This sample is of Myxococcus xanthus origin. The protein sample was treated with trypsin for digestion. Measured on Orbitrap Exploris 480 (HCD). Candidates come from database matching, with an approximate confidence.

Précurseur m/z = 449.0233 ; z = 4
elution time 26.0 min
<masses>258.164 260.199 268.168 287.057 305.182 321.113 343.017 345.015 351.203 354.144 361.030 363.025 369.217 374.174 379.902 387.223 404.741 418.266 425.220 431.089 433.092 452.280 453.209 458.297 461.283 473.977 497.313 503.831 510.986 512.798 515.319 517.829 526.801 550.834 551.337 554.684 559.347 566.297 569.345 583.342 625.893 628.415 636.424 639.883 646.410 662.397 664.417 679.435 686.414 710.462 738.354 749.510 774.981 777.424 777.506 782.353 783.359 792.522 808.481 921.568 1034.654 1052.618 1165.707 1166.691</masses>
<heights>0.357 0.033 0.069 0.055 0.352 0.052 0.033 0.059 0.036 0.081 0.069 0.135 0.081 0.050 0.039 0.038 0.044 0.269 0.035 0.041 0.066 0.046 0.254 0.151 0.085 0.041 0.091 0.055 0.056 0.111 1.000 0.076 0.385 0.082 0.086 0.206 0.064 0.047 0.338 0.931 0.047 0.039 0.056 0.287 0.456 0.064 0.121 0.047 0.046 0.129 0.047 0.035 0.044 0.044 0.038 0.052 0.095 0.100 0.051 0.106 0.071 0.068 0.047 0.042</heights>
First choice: MLEKPSRPLLIPLGTK
Certainty: tentative
Competing matches: MLEKPSRPLIIPLGTK [tentative]
Labelled peaks for the first candidate: y3 305.182 | y4 418.266 | y5 515.319 | y5^2 258.164 | y6 628.415 | y12^2 646.410 | y13^2 710.462 | y13^3 473.977 | y14^2 774.981 | y15^3 554.684 | b3 374.174 | b9^2 526.801 | b10^2 583.342 | b11^2 639.883 | y5-H2O 497.313 | int(PLG) 268.168 | int(PLGT) 369.217 | int(PSRPLL) 664.417